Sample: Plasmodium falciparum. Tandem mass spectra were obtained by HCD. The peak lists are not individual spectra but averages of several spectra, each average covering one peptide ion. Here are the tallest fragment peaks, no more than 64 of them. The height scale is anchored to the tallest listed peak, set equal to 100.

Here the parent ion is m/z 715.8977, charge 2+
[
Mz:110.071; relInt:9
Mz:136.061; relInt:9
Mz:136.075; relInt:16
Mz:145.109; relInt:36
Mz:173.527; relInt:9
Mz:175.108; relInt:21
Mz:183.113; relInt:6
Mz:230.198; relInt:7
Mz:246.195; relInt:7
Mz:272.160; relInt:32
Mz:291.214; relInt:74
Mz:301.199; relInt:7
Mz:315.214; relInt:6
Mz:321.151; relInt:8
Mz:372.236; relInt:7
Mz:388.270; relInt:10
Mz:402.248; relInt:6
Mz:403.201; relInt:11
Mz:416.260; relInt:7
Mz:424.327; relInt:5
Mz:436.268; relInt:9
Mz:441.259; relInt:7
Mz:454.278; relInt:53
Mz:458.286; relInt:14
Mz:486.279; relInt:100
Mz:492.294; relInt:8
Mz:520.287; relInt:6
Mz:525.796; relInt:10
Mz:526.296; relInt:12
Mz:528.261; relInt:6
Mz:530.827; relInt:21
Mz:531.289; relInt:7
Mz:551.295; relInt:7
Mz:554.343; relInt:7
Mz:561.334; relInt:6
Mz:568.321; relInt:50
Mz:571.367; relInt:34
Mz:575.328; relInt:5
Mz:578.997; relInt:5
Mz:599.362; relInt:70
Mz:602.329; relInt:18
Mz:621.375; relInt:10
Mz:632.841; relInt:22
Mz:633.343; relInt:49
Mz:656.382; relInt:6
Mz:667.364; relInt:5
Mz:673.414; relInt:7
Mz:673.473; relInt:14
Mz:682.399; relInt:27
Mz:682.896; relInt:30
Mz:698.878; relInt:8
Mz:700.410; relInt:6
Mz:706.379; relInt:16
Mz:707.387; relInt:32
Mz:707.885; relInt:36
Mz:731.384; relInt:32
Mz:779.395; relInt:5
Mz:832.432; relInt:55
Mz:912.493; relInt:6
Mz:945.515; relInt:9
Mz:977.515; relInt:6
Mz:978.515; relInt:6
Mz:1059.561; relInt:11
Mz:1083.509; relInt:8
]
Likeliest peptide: [+144.1021]-LNNITYNYK[+144.1021]
Estimated probability: 99%
Modified residues: an iTRAQ 4-plex tag on the N-terminus and an iTRAQ 4-plex tag on K9; Chemical formula: C60[13C]6H103N15[15N]2O18; Residues the ladder does not order: L1-N2
Labelled peaks:
[
Mz:110.071; relInt:9; id:?
Mz:136.061; relInt:9; id:?
Mz:136.075; relInt:16; id:Imm-Y
Mz:145.109; relInt:36; id:whole tag
Mz:173.527; relInt:9; id:?
Mz:175.108; relInt:21; id:?
Mz:183.113; relInt:6; id:?
Mz:230.198; relInt:7; id:a1
Mz:246.195; relInt:7; id:?
Mz:272.160; relInt:32; id:?
Mz:291.214; relInt:74; id:y1
Mz:301.199; relInt:7; id:?
Mz:315.214; relInt:6; id:?
Mz:321.151; relInt:8; id:?
Mz:372.236; relInt:7; id:b2
Mz:388.270; relInt:10; id:?
Mz:402.248; relInt:6; id:?
Mz:403.201; relInt:11; id:?
Mz:416.260; relInt:7; id:?
Mz:424.327; relInt:5; id:?
Mz:436.268; relInt:9; id:y2-H2O
Mz:441.259; relInt:7; id:?
Mz:454.278; relInt:53; id:y2
Mz:458.286; relInt:14; id:a3
Mz:486.279; relInt:100; id:b3
Mz:492.294; relInt:8; id:?
Mz:520.287; relInt:6; id:?
Mz:525.796; relInt:10; id:?
Mz:526.296; relInt:12; id:?
Mz:528.261; relInt:6; id:?
Mz:530.827; relInt:21; id:?
Mz:531.289; relInt:7; id:?
Mz:551.295; relInt:7; id:y3-NH3
Mz:554.343; relInt:7; id:?
Mz:561.334; relInt:6; id:?
Mz:568.321; relInt:50; id:y3
Mz:571.367; relInt:34; id:a4
Mz:575.328; relInt:5; id:?
Mz:578.997; relInt:5; id:?
Mz:599.362; relInt:70; id:b4
Mz:602.329; relInt:18; id:?
Mz:621.375; relInt:10; id:?
Mz:632.841; relInt:22; id:?
Mz:633.343; relInt:49; id:?
Mz:656.382; relInt:6; id:?
Mz:667.364; relInt:5; id:?
Mz:673.414; relInt:7; id:?
Mz:673.473; relInt:14; id:?
Mz:682.399; relInt:27; id:b5-H2O
Mz:682.896; relInt:30; id:?
Mz:698.878; relInt:8; id:?
Mz:700.410; relInt:6; id:b5
Mz:706.379; relInt:16; id:?
Mz:707.387; relInt:32; id:p-NH3^2
Mz:707.885; relInt:36; id:p-NH3^2 isotope
Mz:731.384; relInt:32; id:y4
Mz:779.395; relInt:5; id:?
Mz:832.432; relInt:55; id:y5
Mz:912.493; relInt:6; id:?
Mz:945.515; relInt:9; id:y6
Mz:977.515; relInt:6; id:b7
Mz:978.515; relInt:6; id:b7 isotope
Mz:1059.561; relInt:11; id:y7
Mz:1083.509; relInt:8; id:?
]